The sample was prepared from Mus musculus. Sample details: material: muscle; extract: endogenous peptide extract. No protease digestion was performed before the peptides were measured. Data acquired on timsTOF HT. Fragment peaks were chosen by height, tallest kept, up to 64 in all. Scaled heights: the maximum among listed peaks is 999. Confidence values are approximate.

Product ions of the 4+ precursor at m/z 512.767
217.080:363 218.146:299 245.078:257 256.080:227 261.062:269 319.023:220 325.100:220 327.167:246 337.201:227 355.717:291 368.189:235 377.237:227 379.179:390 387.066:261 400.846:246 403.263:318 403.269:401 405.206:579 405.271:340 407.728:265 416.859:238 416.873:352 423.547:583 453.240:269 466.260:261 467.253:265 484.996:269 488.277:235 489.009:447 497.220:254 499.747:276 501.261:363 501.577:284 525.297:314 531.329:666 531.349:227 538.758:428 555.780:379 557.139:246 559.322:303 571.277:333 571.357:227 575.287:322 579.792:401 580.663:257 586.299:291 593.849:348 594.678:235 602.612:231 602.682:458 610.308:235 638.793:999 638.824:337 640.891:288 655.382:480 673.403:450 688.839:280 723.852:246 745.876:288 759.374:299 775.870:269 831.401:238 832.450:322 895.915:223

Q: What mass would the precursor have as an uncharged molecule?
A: Neutral mass = 4 × (m/z − 1.00728) = 2047.039 Da.

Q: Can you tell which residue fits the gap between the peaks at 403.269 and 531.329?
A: Between the peaks lies a gap of 128.060, matching glutamine (Q), for which the residue mass is 128.059.

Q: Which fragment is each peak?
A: 218.146 y2 +AK, 403.269 y4 +GK, 531.329 y5 +Q, 673.403 y7 +AA, 337.201 y7²⁺, 525.297 y15³⁺, 245.078 b2 +DE, 538.758 b9²⁺, 638.793 b11²⁺ +EA, 723.852 b13²⁺ +VA, 759.374 b14²⁺ +A, 217.080 a2

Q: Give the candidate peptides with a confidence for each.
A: DEETVRKAM(+15.99)EAVAAQGKAK
Confidence: 0.99

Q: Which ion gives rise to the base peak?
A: Peak at m/z 638.793, assigned b11²⁺: the first 11 residues (DEETVRKAMEA), charge 2+.

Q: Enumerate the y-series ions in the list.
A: y2, y4, y5, y7 and y15.

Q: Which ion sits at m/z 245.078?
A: The signal at m/z 245.078 corresponds to b2, namely the first 2 residues (DE), charge 1+.